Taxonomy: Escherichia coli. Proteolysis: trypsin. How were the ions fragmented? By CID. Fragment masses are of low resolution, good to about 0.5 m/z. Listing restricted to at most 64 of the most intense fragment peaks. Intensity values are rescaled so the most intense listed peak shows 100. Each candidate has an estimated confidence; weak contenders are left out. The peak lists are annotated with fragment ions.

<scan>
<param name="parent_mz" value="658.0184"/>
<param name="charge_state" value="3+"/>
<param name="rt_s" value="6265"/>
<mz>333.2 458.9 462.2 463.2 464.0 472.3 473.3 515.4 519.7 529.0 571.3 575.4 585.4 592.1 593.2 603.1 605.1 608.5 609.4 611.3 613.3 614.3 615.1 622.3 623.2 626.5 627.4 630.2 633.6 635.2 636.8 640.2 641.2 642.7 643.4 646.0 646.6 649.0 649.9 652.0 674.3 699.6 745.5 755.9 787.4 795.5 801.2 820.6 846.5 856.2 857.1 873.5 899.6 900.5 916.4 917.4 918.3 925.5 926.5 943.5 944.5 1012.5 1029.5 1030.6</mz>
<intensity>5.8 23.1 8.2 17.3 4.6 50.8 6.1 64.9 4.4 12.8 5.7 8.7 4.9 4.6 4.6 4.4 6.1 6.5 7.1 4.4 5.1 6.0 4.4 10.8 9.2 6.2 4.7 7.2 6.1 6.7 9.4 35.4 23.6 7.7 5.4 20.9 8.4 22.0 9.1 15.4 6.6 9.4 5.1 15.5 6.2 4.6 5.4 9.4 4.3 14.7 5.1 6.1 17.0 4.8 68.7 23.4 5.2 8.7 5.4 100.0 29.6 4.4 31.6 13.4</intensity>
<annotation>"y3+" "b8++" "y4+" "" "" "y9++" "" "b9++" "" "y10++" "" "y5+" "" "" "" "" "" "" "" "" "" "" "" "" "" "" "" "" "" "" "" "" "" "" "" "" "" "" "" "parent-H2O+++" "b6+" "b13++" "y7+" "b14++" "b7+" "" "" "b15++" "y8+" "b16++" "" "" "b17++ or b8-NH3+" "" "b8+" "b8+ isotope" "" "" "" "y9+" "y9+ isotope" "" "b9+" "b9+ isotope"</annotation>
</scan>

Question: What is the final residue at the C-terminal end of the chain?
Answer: Arginine, i.e. R.

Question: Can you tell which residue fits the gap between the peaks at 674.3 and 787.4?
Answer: It works out to 113.1, which fits leucine or isoleucine (L/I) (residue mass 113.1).

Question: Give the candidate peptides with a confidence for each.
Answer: M(+15.99)VENALLEIPTGLIEASR [almost certain]

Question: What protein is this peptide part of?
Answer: D-methionine transport system permease protein MetI (metI, Q8X800), residues 107 to 124.